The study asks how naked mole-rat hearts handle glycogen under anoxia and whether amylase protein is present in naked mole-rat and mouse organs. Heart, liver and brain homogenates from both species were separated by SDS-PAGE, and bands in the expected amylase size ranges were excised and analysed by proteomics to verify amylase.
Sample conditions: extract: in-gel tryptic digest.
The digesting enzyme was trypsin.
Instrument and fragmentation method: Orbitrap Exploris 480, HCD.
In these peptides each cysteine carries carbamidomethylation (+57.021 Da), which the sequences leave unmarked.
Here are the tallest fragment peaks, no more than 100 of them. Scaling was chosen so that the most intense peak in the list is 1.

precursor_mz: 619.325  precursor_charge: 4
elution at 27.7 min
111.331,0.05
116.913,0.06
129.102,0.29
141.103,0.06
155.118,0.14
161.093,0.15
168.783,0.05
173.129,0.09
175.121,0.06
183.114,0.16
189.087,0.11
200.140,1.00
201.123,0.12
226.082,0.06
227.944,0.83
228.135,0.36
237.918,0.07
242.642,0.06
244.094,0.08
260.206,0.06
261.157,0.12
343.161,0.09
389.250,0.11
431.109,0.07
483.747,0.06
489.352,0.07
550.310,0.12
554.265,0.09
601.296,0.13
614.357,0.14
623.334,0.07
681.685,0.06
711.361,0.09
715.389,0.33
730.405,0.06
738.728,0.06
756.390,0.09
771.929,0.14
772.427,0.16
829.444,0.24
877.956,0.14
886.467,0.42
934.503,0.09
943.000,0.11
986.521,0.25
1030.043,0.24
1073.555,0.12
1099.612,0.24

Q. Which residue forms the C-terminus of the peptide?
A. K = lysine.

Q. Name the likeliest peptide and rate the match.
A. NLTSSSLNDISDKPEKDQLKNK (confident)

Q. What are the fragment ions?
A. 129.102: y1-18, 161.093: int(TS-28), 173.129: int(SL-28), 183.114: int(SL-18), 189.087: int(TS), 200.140: a2, 201.123: int(SL), 228.135: b2, 244.094: int(DQ), 261.157: y2, 343.161: int(LND), 389.250: y3, 550.310: y9(2+), 614.357: y10(2+), 715.389: y12(2+), 771.929: y13(2+), 772.427: y13(2+) M+1, 829.444: y14(2+), 877.956: y15-17(2+), 886.467: y15(2+), 934.503: y16-17(2+), 943.000: y16(2+), 986.521: y17(2+), 1030.043: y18(2+), 1073.555: y19(2+), 1099.612: y9

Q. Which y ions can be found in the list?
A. y2, y3, y9, y10, y12, y13, y14, y15, y16, y17, y18 and y19.

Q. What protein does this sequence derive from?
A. Electrogenic sodium bicarbonate cotransporter 1 (Slc4a4, O88343, Mus musculus), residues 252 to 273; number of other genes with the same peptide: 2.

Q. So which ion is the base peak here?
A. Peak at m/z 200.140, assigned a2: the first 2 residues (NL), charge 1+, minus CO.